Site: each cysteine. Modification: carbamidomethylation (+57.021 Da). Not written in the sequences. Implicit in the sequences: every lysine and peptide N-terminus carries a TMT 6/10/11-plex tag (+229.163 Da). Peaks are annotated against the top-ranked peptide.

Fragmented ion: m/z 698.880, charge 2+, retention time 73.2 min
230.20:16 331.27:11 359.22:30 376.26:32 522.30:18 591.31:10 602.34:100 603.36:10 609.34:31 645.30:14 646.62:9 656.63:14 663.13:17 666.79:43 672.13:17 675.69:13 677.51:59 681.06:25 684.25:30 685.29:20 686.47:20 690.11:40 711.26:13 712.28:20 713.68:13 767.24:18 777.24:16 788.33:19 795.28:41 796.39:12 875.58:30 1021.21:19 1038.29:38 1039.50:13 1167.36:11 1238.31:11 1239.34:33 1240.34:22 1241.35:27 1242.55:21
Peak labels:
376.26 → y1 +K
602.34 → y3 +PE
788.33 → y4 +W
875.58 → y5 +S
1038.29 → y6 +Y
359.22 → b1 +E
522.30 → b2 +Y
609.34 → b3 +S
795.28 → b4 +W
591.31 → b3-H2O
777.24 → b4-H2O
331.27 → a1
690.11 → parent-H2O(2+)
603.36 → y3 M+1
796.39 → b4 M+1
Ranked matches: {"EYSWPEK": 0.99}
Elemental formula: C60[13C]8H99N11[15N]2O18 | Calculated mass: 1395.7440 Da | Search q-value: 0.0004 | Species: Homo sapiens | Stretches of unproven order: P5-E6

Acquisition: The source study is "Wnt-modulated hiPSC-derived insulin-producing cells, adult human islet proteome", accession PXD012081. Derived from Homo sapiens. Experimental condition: run type: fraction series; material: hiPSC-derived pancreatic endocrine cells and adult pancreatic islets (mixed in TMT pool); extract: basic pH reversed-phase peptide fraction. Peptides were produced with trypsin as the protease. Mass spectrometer: Orbitrap Fusion. Fragmentation method: CID. Fragments were measured at unit resolution, so match them within 0.5 m/z.